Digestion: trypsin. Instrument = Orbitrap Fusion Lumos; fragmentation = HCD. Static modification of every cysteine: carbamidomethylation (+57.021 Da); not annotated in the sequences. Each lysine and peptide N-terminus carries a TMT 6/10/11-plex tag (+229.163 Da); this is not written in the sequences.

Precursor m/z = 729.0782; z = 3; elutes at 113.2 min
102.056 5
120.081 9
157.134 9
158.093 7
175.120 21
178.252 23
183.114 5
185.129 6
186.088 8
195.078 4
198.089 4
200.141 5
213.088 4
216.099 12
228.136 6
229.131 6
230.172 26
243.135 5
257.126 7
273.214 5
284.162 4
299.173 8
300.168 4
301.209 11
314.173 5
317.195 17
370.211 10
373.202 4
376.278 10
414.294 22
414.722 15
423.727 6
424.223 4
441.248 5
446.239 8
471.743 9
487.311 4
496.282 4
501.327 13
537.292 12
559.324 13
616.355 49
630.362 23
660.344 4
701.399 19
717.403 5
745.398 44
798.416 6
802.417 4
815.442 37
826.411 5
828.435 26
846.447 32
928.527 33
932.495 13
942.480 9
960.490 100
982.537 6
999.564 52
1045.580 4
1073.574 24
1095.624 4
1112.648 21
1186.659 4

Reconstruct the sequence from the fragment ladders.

Precursor (3+) at m/z 729.0782: neutral mass 2184.213 Da.

Reading the y ions from the C-terminus, with water plus a proton (19.018) as the start:
y1 175.120: +156.102 = R
y3 317.195: +142.075 = tentatively A + A
y4 446.239: +129.044 = E
y5 559.324: +113.085 = L/I
y6 630.362: +71.038 = A
y7 701.399: +71.037 = A
y8 815.442: +114.043 = N
y9 928.527: +113.085 = L/I
y10 999.564: +71.037 = A
y11 1112.648: +113.084 = L/I
From the end of the y ladder to the whole peptide (MH+): 1072.57 = a gap, left open

Reading from the N-terminal end, the b series starts at a proton (1.007):
b1 301.209: +300.202 = A with the terminal +229.16
b2 414.294: +113.085 = L/I
b3 501.327: +87.033 = S
b4 616.355: +115.028 = D
b5 745.398: +129.043 = tentatively E
b6 846.447: +101.049 = T
b7 960.490: +114.043 = N
b8 1073.574: +113.084 = L/I
b9 1186.659: +113.085 = L/I

That gives ALSD[129.043]TNLLALNAALE[142.075]R; these steps do not settle the rest. Any L could be I.

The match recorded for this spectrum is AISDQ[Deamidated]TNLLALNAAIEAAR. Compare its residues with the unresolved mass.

Q[Deamidated] accounts for the 129.043 gap (calc. 129.043).
AA accounts for the 142.075 gap (calc. 142.074).
Calculated mass 2184.195 Da; observed 2184.213 Da.

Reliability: 0.99
What each peak is: 102.056 is imm(E); 157.134 is LA-CO internal; 158.093 is y1-NH3; 175.120 is y1; 185.129 is LA internal; 186.088 is NA internal; 198.089 is TN-H2O internal; 200.141 is NL-CO internal; 216.099 is TN internal; 228.136 is NL internal; 229.131 is y2-NH3; 230.172 is whole tag; 243.135 is IE internal; 257.126 is NAA internal; 273.214 is a1; 299.173 is ALN internal; 300.168 is y3-NH3; 301.209 is b1; 314.173 is AIE internal; 317.195 is y3; 370.211 is ALNA internal; 414.294 is b2; 446.239 is y4; 501.327 is b3; 559.324 is y5; 616.355 is b4; 630.362 is y6; 701.399 is y7; 717.403 is a5; 745.398 is b5; 798.416 is y8-NH3; 815.442 is y8; 828.435 is b6-H2O; 846.447 is b6; 928.527 is y9; 932.495 is a7; 942.480 is b7-H2O; 960.490 is b7; 982.537 is y10-NH3; 999.564 is y10; 1045.580 is a8; 1073.574 is b8; 1095.624 is y11-NH3; 1112.648 is y11; 1186.659 is b9